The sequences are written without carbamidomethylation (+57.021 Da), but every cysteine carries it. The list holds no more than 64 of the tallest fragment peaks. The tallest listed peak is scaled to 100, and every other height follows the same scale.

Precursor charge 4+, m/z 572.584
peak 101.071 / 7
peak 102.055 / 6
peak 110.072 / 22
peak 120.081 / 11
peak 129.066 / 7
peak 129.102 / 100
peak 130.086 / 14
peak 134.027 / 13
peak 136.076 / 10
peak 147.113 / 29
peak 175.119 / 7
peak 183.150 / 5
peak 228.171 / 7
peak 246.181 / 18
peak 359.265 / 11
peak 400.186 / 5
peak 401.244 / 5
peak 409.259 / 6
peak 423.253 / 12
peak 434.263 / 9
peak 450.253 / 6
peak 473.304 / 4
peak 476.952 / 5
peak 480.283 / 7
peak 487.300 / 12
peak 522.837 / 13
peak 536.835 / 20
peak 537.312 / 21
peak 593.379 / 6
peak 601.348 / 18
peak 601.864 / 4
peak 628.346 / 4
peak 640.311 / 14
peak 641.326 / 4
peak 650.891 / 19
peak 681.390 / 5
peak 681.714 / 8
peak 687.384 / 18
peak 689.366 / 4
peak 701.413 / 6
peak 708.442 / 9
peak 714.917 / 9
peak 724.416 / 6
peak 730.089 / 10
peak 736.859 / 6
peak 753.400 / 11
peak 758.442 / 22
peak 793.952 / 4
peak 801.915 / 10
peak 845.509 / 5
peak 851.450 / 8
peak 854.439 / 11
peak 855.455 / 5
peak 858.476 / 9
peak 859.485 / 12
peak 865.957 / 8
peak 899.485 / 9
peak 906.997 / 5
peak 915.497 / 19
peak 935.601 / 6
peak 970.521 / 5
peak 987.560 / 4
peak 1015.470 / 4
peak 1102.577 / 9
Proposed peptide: VKLERPVIHIDQTGENVIVK
Chance of being right: 99%
Modified residues: none
Elemental formula: C102H175N29O30
Calculated monoisotopic mass: 2286.3060 Da
Explained intensity: 59%
Protein: Amine oxidase [flavin-containing] B (Maob, Q8BW75)
Location: 229-248
Species: Mus musculus
Precursor neutral mass: 2286.307 Da
Order not shown by the fragments: L3-I8
What each peak is: imm(Q) at 101.071, imm(E) at 102.055, imm(H) at 110.072, y1-H2O at 129.102, y1-NH3 at 130.086, y1 at 147.113, b2 at 228.171, y2 at 246.181, y3 at 359.265, internal-GENV at 400.186, b11³⁺ at 434.263, b12³⁺ at 476.952, b9²⁺ at 536.835, b10²⁺ at 593.379, b11²⁺ at 650.891, b18³⁺ at 681.390, y18³⁺ at 687.384, y6 at 701.413, b12²⁺ at 714.917, y19³⁺ at 730.089, y7 at 758.442, b14²⁺ at 793.952, b15²⁺ at 858.476, y8 at 859.485, b16-NH3²⁺ at 906.997, b16²⁺ at 915.497, b8 at 935.601, y9-NH3 at 970.521, y9 at 987.560, y10 at 1102.577

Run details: In terms of species, the sample is from Mus musculus. Label-free quantitative proteomics of integral membrane fractions from brain and other organs of adult wild-type mice, used to compare the abundance of calcium transport systems (PMCA, NCX, SERCA) across tissues. There is one run per tissue. Experimental condition: genotype: wild type; material: intestine; extract: integral membrane fraction (carbonate-extracted); time: adult. Proteins were subjected to digestion with trypsin.